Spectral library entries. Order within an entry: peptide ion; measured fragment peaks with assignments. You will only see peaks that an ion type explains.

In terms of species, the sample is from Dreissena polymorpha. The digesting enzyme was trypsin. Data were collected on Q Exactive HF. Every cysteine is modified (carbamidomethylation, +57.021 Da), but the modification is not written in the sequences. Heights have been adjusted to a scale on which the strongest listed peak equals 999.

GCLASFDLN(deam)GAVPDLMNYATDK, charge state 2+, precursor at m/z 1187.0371
213.09 / 31 "internal PD"
218.06 / 256 "b2"
229.12 / 32 "internal DL"
262.14 / 35 "y2"
326.17 / 40 "internal PDL"
331.14 / 230 "b3"
350.13 / 62 "internal SFD"
363.19 / 112 "y3"
374.18 / 37 "a4"
402.18 / 53 "b4"
434.22 / 60 "y4"
571.26 / 46 "internal PDLMN"
597.29 / 108 "y5"
618.27 / 38 "b6-H2O"
711.33 / 226 "y6"
734.31 / 109 "internal PDLMNY"
842.37 / 108 "y7"
955.45 / 146 "y8"
1149.53 / 56 "y10-H2O"
1167.53 / 999 "y10"
1266.60 / 141 "y11"
1337.63 / 44 "y12"
1394.66 / 173 "y13"
1509.70 / 257 "y14"
1622.78 / 43 "y15"
1737.80 / 52 "y16"
Posterior probability: 0.99

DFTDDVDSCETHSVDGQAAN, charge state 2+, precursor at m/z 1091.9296
187.07 / 174 "y2-NH3"
217.08 / 87 "internal TD"
235.11 / 999 "a2"
257.12 / 83 "y3-H2O"
263.10 / 534 "b2"
275.14 / 66 "y3"
301.11 / 157 "internal DGQ"
314.10 / 56 "internal TDD-H2O"
328.16 / 55 "internal GQAA"
330.13 / 96 "internal DDV"
332.11 / 561 "internal TDD"
346.14 / 103 "b3-H2O"
364.15 / 368 "b3"
372.15 / 98 "internal DGQA"
403.19 / 58 "y4"
445.15 / 67 "internal DDVD"
461.17 / 61 "b4-H2O"
479.17 / 164 "b4"
576.20 / 291 "b5-H2O"
594.20 / 328 "b5"
675.27 / 91 "b6-H2O"
693.27 / 102 "b6"
990.39 / 85 "b18^2+"
1271.48 / 64 "y12-NH3"
1288.52 / 165 "y12"
1358.52 / 213 "y13-NH3"
1375.56 / 70 "y13"
1473.56 / 88 "y14-NH3"
1490.59 / 180 "y14"
1491.55 / 179 "b13-H2O"
1509.55 / 180 "b13"
1572.61 / 74 "y15-NH3"
1590.60 / 184 "b14-H2O"
1687.67 / 63 "y16-NH3"
1723.65 / 154 "b15"
1908.69 / 72 "b17"
Posterior probability: 0.99

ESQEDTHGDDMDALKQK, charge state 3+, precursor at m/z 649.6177
147.11 / 205 "y1"
189.09 / 434 "a2"
199.07 / 748 "b2-H2O"
257.16 / 715 "y2-H2O"
258.14 / 999 "y2-NH3"
275.17 / 514 "y2"
327.13 / 384 "b3-H2O"
403.26 / 637 "y3"
516.35 / 221 "y4"
587.39 / 432 "y5"
629.30 / 550 "y11^2+"
702.42 / 620 "y6"
737.34 / 184 "y13^2+"
792.85 / 159 "y14-H2O^2+"
1096.38 / 204 "b10-H2O"
1120.53 / 628 "y10"
Posterior probability: 0.99